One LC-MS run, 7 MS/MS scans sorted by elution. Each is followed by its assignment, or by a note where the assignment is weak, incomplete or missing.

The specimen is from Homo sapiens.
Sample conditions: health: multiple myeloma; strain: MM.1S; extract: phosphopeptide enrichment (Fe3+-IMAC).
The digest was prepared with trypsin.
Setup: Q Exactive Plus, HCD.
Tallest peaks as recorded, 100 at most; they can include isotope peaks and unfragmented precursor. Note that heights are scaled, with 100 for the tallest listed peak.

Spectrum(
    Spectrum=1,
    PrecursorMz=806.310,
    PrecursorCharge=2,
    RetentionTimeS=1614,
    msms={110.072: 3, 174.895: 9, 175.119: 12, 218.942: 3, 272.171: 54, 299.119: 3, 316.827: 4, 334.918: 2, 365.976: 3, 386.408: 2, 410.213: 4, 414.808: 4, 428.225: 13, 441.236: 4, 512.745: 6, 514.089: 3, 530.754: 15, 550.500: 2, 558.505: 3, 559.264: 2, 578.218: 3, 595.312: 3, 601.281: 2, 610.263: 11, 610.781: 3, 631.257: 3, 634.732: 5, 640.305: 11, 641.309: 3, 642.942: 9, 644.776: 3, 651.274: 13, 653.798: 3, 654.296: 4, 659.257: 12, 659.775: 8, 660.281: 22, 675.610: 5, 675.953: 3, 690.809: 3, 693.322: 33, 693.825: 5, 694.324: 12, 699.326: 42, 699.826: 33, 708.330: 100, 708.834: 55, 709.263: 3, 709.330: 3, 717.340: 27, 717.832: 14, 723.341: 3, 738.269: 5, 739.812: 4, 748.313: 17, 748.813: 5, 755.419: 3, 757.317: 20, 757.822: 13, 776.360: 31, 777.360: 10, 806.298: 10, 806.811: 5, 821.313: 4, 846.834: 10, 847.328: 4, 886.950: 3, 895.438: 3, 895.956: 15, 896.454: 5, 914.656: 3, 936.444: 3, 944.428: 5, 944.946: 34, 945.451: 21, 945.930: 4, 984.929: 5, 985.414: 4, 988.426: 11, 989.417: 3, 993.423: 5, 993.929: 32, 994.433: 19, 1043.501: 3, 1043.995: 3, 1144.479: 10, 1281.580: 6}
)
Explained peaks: 175.119 [y(1) +R]; 272.171 [y(2) +P]; 441.236 [b(3) +HFR]; 693.322 [b(5) +HD]; 428.225 [y(4)-H3PO4]; 640.305 [y(6)-H3PO4]; 821.313 [y(7)-H3PO4]; 776.360 [b(6)-H3PO4]; 578.218 [b(9)-H2O²⁺]; 757.317 [precursor-H3PO4²⁺]; 110.072 [immonium H]; 641.309 [y(6)-H3PO4 M+1]; 694.324 [b(5) M+1]; 757.822 [precursor-H3PO4²⁺ M+1]; 777.360 [b(6)-H3PO4 M+1]
Best candidate: HFRHDT[Phospho]PDSS[Phospho]PR (highly likely, 85%); alternatively HFRHDT[Phospho]PDS[Phospho]SPR (less likely, 15%)
Formula: C61H92N22O26P2

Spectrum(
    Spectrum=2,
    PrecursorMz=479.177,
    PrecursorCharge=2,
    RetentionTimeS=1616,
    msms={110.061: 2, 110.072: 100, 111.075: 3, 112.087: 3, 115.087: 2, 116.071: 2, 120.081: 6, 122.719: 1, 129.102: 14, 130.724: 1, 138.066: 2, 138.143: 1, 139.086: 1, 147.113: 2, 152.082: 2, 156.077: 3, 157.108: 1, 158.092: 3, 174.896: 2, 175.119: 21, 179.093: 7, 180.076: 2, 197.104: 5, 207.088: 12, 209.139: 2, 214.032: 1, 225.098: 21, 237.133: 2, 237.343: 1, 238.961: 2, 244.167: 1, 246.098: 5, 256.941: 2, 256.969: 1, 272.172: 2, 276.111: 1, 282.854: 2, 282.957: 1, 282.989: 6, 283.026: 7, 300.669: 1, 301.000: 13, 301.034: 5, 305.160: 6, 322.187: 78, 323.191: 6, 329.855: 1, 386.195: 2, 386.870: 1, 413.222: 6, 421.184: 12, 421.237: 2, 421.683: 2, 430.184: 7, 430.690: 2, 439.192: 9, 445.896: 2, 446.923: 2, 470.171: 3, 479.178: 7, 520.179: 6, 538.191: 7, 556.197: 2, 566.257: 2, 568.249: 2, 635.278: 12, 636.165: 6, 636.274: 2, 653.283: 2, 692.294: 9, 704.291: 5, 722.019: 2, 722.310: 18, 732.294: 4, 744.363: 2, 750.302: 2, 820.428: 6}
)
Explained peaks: 175.119 [y(1) +R]; 322.187 [y(2) +F]; 566.257 [y(4) +ED]; 225.098 [b(2) +HS]; 636.165 [b(5) +S[Phospho]ED]; 157.108 [y(1)-H2O]; 158.092 [y(1)-NH3]; 305.160 [y(2)-NH3]; 635.278 [y(5)-H3PO4]; 722.310 [y(6)-H3PO4]; 207.088 [b(2)-H2O]; 538.191 [b(5)-H3PO4]; 197.104 [a(2)]; 430.184 [precursor-H3PO4²⁺]; 470.171 [precursor-H2O²⁺]; 479.178 [precursor²⁺]; 110.072 [immonium H]; 112.087 [immonium R-NH3]; 120.081 [immonium F]; 111.075 [immonium H M+1]; 323.191 [y(2) M+1]; 430.690 [precursor-H3PO4²⁺ M+1]
Best candidate: HSS[Phospho]EDFR (more likely than not, 75%); alternatively HS[Phospho]SEDFR (less likely, 20%)

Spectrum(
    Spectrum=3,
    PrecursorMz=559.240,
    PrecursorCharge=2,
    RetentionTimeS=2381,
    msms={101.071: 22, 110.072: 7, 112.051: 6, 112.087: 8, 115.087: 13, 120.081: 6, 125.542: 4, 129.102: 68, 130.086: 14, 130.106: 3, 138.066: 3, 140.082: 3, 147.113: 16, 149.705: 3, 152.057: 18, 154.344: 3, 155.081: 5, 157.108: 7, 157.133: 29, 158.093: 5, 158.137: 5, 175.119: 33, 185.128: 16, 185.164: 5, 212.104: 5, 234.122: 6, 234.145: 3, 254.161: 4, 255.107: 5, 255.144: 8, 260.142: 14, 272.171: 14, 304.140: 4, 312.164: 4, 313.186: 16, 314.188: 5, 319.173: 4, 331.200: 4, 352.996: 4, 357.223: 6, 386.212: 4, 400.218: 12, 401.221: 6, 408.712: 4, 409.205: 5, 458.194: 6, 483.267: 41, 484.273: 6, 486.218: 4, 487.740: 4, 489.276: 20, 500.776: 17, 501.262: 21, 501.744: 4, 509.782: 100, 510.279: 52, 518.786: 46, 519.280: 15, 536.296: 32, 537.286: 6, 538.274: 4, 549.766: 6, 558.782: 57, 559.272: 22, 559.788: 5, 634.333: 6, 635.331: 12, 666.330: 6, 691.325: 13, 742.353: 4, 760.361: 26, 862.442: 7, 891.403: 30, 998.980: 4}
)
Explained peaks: 175.119 [y(1) +R]; 319.173 [y(3) +GS]; 489.276 [y(5) +GL]; 691.325 [y(7) +SD]; 260.142 [b(2) +KM]; 157.108 [y(1)-H2O]; 158.093 [y(1)-NH3]; 760.361 [y(8)-H3PO4]; 891.403 [y(9)-H3PO4]; 112.087 [immonium R-NH3]
Best candidate: KMS[Phospho]SDGLGSR (highly likely, 90%); alternatively KMSS[Phospho]DGLGSR (less likely, 5%)
Formula: C40H73N14O19PS; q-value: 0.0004

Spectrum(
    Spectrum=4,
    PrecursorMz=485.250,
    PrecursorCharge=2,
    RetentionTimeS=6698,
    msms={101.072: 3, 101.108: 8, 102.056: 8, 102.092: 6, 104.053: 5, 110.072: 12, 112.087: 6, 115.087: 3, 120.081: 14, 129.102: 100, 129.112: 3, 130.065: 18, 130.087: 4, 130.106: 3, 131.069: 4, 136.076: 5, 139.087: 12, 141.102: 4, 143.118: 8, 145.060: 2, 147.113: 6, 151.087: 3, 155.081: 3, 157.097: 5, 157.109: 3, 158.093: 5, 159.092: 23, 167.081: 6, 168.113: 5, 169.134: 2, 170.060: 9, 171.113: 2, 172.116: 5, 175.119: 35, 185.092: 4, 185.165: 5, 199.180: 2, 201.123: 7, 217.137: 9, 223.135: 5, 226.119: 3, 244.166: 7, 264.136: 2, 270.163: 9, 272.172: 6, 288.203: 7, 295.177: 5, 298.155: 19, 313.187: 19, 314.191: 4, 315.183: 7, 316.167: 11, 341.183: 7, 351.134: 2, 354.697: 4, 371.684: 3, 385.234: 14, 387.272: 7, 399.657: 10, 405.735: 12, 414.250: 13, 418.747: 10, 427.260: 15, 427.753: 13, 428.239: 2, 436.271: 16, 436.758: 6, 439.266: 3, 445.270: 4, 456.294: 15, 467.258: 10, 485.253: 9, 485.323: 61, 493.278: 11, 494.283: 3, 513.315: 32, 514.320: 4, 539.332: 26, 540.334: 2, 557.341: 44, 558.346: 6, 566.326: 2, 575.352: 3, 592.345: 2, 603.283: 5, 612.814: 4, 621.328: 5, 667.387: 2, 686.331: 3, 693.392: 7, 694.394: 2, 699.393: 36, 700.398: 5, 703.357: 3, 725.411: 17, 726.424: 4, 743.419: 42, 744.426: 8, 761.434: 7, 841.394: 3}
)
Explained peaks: 175.119 [y(1) +R]; 288.203 [y(2) +I]; 387.272 [y(3) +V]; 841.394 [y(6) +WTS[Phospho]]; 315.183 [b(2) +KW]; 157.109 [y(1)-H2O]; 158.093 [y(1)-NH3]; 456.294 [y(4)-H3PO4]; 557.341 [y(5)-H3PO4]; 743.419 [y(6)-H3PO4]; 298.155 [b(2)-NH3]; 101.108 [a(1)]; 485.253 [precursor²⁺]; 112.087 [immonium R-NH3]; 129.112 [immonium R]; 159.092 [immonium W]; 558.346 [y(5)-H3PO4 M+1]; 744.426 [y(6)-H3PO4 M+1]
Best candidate: KWTS[Phospho]VIR (almost certain, 99%)
Formula: C41H69N12O13P; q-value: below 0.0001

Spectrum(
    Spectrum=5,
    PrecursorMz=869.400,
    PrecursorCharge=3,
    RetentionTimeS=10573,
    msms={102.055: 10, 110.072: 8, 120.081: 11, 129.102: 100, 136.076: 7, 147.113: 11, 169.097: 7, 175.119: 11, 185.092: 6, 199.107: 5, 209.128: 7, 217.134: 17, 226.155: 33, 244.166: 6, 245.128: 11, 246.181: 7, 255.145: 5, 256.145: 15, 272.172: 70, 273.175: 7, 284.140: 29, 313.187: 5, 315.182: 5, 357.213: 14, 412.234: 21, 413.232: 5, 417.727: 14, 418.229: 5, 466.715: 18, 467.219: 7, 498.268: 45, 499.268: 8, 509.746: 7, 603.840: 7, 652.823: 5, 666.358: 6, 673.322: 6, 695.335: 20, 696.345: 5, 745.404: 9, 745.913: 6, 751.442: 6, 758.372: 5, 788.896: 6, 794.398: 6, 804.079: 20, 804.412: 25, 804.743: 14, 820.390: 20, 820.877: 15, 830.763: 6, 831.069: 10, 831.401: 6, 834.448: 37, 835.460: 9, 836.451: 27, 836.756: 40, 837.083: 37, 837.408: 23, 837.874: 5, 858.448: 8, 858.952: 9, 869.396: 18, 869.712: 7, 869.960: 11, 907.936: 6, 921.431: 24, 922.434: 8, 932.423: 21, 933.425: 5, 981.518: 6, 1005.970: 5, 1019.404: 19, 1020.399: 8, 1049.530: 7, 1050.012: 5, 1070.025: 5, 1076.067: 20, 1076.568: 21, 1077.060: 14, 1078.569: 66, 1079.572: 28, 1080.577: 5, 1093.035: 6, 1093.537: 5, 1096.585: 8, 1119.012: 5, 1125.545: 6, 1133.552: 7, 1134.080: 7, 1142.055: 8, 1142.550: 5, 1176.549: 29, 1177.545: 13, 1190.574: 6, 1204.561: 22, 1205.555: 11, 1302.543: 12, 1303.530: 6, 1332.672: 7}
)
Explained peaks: 175.119 [y(1) +R]; 272.172 [y(2) +P]; 498.268 [y(4) +PE]; 932.423 [y(8)]; 466.715 [y(8)²⁺]; 1176.549 [y(10) +PF]; 652.823 [y(11)²⁺ +K]; 794.398 [y(13)²⁺ +PW]; 226.155 [b(2) +KP]; 313.187 [b(3) +S]; 1019.404 [b(9)]; 1302.543 [b(11) +PW]; 837.874 [b(14)²⁺ +KPF]; 255.145 [y(2)-NH3]; 666.358 [y(6)-H3PO4]; 834.448 [y(8)-H3PO4]; 417.727 [y(8)-H3PO4²⁺]; 981.518 [y(9)-H3PO4]; 1078.569 [y(10)-H3PO4]; 603.840 [y(11)-H3PO4²⁺]; 745.404 [y(13)-H3PO4²⁺]; 858.448 [y(15)-H3PO4²⁺]; 209.128 [b(2)-NH3]; 695.335 [b(7)-H3PO4]; 921.431 [b(9)-H3PO4]; 509.746 [b(10)-H3PO4²⁺]; 1204.561 [b(11)-H3PO4]; 1332.672 [b(12)-H3PO4]; 788.896 [b(14)-H3PO4²⁺]; 1005.970 [b(18)-H3PO4²⁺]; 1119.012 [b(20)-H3PO4²⁺]; 869.396 [precursor³⁺]; 169.097 [int(PA)]; 185.092 [int(PS)]; 217.134 [int(PF-CO)]; 245.128 [int(PF)]; 256.145 [int(PW-CO)]; 284.140 [int(PW)]; 315.182 [int(WK)]; 412.234 [int(PWK)]; 102.055 [immonium E]; 120.081 [immonium F]; 273.175 [y(2) M+1]; 418.229 [y(8)-H3PO4²⁺ M+1]; 467.219 [y(8)²⁺ M+1]; 499.268 [y(4) M+1]; 696.345 [b(7)-H3PO4 M+1]; 858.952 [y(15)-H3PO4²⁺ M+1]; 922.434 [b(9)-H3PO4 M+1]; 933.425 [y(8) M+1]; 1020.399 [b(9) M+1]; 1079.572 [y(10)-H3PO4 M+1]; 1080.577 [y(10)-H3PO4 M+2]; 1177.545 [y(10) M+1]; 1205.555 [b(11)-H3PO4 M+1]
Best candidate: KPSPSES[Phospho]PEPWKPFPAVS[Phospho]PEPR (almost certain, 98%)
Formula: C113H170N28O39P2; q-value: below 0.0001

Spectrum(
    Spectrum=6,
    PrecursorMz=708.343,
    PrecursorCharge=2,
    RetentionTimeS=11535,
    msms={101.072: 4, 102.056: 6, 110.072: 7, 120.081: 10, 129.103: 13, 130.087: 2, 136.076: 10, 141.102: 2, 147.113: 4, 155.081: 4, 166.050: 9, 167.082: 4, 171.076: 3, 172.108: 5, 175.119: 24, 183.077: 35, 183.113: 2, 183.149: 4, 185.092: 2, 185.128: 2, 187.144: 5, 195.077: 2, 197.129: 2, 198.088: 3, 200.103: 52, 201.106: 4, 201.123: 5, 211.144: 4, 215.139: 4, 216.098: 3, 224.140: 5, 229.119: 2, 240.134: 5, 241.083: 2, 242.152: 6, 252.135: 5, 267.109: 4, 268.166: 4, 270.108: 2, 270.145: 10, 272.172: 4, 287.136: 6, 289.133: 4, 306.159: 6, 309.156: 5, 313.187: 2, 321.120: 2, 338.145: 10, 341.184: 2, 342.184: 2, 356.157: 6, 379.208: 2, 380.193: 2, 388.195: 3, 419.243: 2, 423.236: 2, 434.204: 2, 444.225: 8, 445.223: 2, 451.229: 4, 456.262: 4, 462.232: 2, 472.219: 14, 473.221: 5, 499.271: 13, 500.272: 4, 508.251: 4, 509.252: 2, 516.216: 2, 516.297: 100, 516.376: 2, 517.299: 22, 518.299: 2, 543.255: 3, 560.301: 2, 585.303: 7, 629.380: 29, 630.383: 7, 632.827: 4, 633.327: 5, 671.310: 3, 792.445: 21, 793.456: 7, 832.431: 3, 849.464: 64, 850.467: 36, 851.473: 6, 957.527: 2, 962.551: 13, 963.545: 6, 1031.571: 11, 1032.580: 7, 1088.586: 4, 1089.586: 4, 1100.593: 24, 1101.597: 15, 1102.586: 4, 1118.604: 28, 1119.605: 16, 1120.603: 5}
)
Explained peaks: 175.119 [y(1) +R]; 306.159 [y(2) +M]; 419.243 [y(3) +L]; 516.297 [y(4) +P]; 629.380 [y(5) +I]; 792.445 [y(6) +Y]; 849.464 [y(7) +G]; 962.551 [y(8) +L]; 200.103 [b(2) +AQ]; 287.136 [b(3) +S]; 289.133 [y(2)-NH3]; 499.271 [y(4)-NH3]; 832.431 [y(7)-NH3]; 1031.571 [y(9)-H3PO4]; 1118.604 [y(10)-H3PO4]; 183.077 [b(2)-NH3]; 270.108 [b(3)-NH3]; 356.157 [b(4)-H3PO4]; 172.108 [a(2)]; 183.149 [int(IP-CO)]; 198.088 [int(QS-H2O)]; 211.144 [int(IP)]; 216.098 [int(QS)]; 342.184 [int(PLM)]; 101.072 [immonium Q]; 136.076 [immonium Y]; 201.106 [b(2) M+1]; 500.272 [y(4)-NH3 M+1]; 517.299 [y(4) M+1]; 518.299 [y(4) M+2]; 630.383 [y(5) M+1]; 850.467 [y(7) M+1]; 851.473 [y(7) M+2]; 1032.580 [y(9)-H3PO4 M+1]; 1119.605 [y(10)-H3PO4 M+1]; 1120.603 [y(10)-H3PO4 M+2]
Best candidate: AQSS[Phospho]LGYIPLMR (almost certain, 99%)
Formula: C59H99N16O20PS; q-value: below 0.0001

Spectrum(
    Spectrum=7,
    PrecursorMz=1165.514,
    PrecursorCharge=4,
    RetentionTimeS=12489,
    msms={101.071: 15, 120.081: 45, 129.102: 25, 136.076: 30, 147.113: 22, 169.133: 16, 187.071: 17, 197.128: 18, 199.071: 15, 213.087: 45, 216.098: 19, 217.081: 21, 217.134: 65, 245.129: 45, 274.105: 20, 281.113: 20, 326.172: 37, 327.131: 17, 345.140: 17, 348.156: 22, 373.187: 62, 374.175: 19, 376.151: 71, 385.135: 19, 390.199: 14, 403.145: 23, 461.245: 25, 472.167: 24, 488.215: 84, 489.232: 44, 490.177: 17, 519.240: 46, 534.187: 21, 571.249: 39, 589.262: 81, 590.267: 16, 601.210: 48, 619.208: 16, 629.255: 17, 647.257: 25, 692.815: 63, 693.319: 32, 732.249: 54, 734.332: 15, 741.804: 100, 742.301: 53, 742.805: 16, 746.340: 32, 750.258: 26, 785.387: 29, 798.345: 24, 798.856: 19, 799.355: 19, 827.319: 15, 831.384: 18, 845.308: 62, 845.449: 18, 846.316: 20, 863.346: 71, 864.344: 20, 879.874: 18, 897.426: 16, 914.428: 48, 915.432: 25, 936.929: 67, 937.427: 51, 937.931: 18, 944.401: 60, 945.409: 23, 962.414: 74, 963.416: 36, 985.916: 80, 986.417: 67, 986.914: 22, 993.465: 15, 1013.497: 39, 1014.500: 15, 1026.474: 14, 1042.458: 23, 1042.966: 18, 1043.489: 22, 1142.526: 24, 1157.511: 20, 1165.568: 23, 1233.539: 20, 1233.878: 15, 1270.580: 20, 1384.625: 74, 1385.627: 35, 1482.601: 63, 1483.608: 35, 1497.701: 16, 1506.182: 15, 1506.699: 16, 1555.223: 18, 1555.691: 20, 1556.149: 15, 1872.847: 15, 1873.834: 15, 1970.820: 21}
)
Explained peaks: 147.113 [y(1) +K]; 390.199 [y(3) +QD]; 519.240 [y(4) +E]; 1482.601 [y(12)]; 741.804 [y(12)²⁺]; 798.345 [y(13)²⁺ +L]; 879.874 [y(14)²⁺ +Y]; 1970.820 [y(16) +PD]; 985.916 [y(16)²⁺]; 1042.458 [y(17)²⁺ +L]; 1157.511 [y(19)²⁺ +TE]; 217.081 [b(2) +SE]; 490.177 [b(5) +SGE]; 750.258 [b(7) +EM]; 863.346 [b(8) +L]; 962.414 [b(9) +V]; 129.102 [y(1)-H2O]; 1043.489 [y(9)-H3PO4]; 1384.625 [y(12)-H3PO4]; 692.815 [y(12)-H3PO4²⁺]; 1497.701 [y(13)-H3PO4]; 1872.847 [y(16)-H3PO4]; 936.929 [y(16)-H3PO4²⁺]; 993.465 [y(17)-H3PO4²⁺]; 199.071 [b(2)-H2O]; 472.167 [b(5)-H2O]; 601.210 [b(6)-H2O]; 732.249 [b(7)-H2O]; 944.401 [b(9)-H2O]; 169.133 [int(VP-CO)]; 187.071 [int(GE)]; 197.128 [int(VP)]; 213.087 [int(PD)]; 216.098 [int(NT)]; 217.134 [int(PF-CO)]; 245.129 [int(PF)]; 274.105 [int(ESG)]; 326.172 [int(PVE)]; 327.131 [int(QDT-H2O)]; 345.140 [int(QDT)]; 373.187 [int(PFQ)]; 374.175 [int(EML)]; 376.151 [int(PDY)]; 403.145 [int(ESGE)]; 488.215 [int(PFQD)]; 489.232 [int(LPDY)]; 589.262 [int(PFQDT)]; 101.071 [immonium Q]; 120.081 [immonium F]; 136.076 [immonium Y]; 590.267 [int(PFQDT) M+1]; 693.319 [y(12)-H3PO4²⁺ M+1]; 742.301 [y(12)²⁺ M+1]; 742.805 [y(12)²⁺ M+2]; 864.344 [b(8) M+1]; 937.427 [y(16)-H3PO4²⁺ M+1]; 937.931 [y(16)-H3PO4²⁺ M+2]; 945.409 [b(9)-H2O M+1]; 963.416 [b(9) M+1]; 986.417 [y(16)²⁺ M+1]; 986.914 [y(16)²⁺ M+2]; 1042.966 [y(17)²⁺ M+1]; 1385.627 [y(12)-H3PO4 M+1]; 1483.608 [y(12) M+1]
Best candidate: SESGEEMLVPFQDTPVEVEQNTELPDYLPEDES[Phospho]PTKEQDK (highly likely, 90%)
Formula: C196H301N46O81PS; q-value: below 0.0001